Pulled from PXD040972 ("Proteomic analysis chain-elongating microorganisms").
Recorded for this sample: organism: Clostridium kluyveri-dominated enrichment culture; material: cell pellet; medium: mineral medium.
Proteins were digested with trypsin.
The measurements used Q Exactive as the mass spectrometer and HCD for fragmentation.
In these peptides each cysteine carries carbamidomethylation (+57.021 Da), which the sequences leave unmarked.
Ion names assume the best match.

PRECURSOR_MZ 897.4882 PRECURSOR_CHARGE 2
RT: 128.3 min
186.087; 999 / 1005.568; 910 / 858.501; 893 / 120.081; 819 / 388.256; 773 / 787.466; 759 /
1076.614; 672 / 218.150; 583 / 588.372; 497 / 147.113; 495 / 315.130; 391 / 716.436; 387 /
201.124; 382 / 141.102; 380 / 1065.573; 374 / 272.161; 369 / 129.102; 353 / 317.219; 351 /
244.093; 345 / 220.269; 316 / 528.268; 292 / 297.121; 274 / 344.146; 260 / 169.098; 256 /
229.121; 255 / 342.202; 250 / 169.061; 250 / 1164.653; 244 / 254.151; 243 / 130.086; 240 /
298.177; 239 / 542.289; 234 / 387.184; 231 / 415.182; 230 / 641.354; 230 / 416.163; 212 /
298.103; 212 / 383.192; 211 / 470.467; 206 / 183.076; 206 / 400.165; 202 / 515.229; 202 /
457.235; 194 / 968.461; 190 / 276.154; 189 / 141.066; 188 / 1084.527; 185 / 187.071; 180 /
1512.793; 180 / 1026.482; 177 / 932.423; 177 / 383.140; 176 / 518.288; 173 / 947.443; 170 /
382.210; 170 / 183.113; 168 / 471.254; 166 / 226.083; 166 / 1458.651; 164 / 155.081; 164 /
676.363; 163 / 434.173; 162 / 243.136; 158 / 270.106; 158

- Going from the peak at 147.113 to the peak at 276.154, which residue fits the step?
  The step is 129.041; glutamate (E) has residue mass 129.043 and matches it.

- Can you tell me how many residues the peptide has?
  Number of residues: 16.

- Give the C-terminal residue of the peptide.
  Lysine (K)

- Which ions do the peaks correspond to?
  120.081 imm F, 147.113 y1, 141.102 a2, 1065.573 y9, 129.102 y1-18, 169.098 b2, 1164.653 y10, 130.086 y1-17, 387.184 y3-18, 276.154 y2, 1512.793 y13, 518.288 y4, 676.363 y6

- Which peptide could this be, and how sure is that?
  APLSNFVYLLSAIEEK [0.99]

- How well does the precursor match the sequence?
  Calculation gives m/z 897.4878, hence an error of +0.4 ppm.

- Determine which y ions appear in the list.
  y1, y2, y4, y6, y9, y10 and y13.

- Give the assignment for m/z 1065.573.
  The identity of the m/z 1065.573 peak is y9: the last 9 residues (YLLSAIEEK), charge 1+.

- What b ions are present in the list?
  b2.